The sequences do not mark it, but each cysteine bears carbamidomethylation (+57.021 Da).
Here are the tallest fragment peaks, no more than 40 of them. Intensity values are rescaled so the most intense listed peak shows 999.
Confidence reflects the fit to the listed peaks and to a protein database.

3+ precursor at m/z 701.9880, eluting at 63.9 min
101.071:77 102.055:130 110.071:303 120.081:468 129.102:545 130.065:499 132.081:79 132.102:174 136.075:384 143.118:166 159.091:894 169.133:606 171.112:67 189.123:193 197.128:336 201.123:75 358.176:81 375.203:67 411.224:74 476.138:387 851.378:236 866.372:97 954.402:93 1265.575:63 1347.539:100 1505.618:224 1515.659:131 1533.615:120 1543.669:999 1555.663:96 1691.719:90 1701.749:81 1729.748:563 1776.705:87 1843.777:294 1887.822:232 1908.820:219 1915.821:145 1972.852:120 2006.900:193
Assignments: {"y1": 132.102, "y2": 189.123, "y3": 375.203, "y15": 2006.900, "b2": 197.128, "b4": 411.224, "b12": 1543.669, "b13": 1729.748, "b14": 1915.821, "b15": 1972.852, "y2-H2O": 171.112, "a2": 169.133, "a13": 1701.749, "Imm-E": 102.055, "Imm-H": 110.071, "Imm-Y": 136.075, "Imm-W": 159.091}
Rank 1: PVVDYEHCSRWNWWGL (90%)
PTMs: only the fixed ones | Elemental formula: C98H130N26O25S | Error: +0.0 ppm | Bonds covered: 7 of 15 | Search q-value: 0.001 | Order not shown by the fragments: V3-D4, Y5-N12

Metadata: The sample was prepared from Mus musculus. Conditions of this sample: extract: 80% acetonitrile supernatant, HLB solid phase extraction, reduced and alkylated peptides. Take into account that no protease digestion was applied to these peptides. Acquisition instrument: Q Exactive.